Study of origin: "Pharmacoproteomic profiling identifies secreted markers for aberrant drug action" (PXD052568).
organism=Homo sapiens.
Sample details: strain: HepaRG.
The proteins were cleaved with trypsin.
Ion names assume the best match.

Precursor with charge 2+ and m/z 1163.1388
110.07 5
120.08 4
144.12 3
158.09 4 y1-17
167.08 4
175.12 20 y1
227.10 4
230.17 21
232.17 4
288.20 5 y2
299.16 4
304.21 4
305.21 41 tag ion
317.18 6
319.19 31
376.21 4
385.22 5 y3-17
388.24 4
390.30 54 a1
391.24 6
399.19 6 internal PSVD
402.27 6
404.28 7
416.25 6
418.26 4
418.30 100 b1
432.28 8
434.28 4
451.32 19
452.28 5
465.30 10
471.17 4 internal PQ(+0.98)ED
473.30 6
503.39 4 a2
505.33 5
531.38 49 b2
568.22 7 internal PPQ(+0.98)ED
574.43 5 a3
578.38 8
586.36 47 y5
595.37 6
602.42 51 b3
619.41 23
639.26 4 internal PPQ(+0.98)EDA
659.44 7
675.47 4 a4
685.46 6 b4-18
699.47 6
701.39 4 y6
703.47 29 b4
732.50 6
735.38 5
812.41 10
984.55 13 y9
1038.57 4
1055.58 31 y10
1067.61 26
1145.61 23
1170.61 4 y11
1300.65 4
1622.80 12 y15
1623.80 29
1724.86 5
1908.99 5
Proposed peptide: (+304.21)-ILATPPQ(+0.98)EDAPSVDIANIR
ID confidence: medium, 80%
Close rivals: (+304.21)-ILATPPQEDAPSVDIANIR selected as M+1 [very low, 5%]
Source protein: Transketolase (TKT, P29401) | Residues: 284-302